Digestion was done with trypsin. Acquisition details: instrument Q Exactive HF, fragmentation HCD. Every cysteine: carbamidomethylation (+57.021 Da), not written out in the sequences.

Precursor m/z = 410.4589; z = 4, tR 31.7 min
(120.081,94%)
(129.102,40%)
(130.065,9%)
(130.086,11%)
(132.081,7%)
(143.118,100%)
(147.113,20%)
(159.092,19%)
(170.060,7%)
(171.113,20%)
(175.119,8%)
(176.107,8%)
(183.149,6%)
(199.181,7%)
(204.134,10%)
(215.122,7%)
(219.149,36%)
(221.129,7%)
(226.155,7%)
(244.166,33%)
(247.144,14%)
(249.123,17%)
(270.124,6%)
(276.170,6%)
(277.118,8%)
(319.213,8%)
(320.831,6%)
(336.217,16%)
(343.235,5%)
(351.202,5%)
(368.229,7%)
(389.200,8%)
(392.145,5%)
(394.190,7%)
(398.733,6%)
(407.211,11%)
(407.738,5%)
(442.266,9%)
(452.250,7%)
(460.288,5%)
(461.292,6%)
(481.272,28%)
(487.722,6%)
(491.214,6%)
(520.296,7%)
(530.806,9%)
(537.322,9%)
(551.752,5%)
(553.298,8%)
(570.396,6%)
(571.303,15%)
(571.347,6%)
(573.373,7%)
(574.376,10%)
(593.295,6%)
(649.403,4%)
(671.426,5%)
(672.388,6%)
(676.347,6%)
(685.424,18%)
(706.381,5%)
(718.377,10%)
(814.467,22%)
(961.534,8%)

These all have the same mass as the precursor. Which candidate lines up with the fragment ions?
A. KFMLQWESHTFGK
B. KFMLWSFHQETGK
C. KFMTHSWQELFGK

A.

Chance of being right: 99%
Assignments:
120.081 F immonium
129.102 y(1)-18
130.086 y(1)-17
147.113 y(1)
159.092 W immonium
176.107 y(3)^2
204.134 y(2)
276.170 b(2)
351.202 y(3)
389.200 b(3)-18
394.190 y(7)-18^2
407.211 b(3)
452.250 y(4)
487.722 y(8)-17^2
520.296 b(4)
551.752 y(9)-17^2
571.303 y(5)-18
676.347 y(6)
Likely also present: GIVFEDVKVPK, charge 3, m/z 410.91; its peaks: b(2) 171.113, y(2) 244.166, y(3) 343.235, y(5) 570.396, y(6) 685.424, y(7) 814.467, y(8) 961.534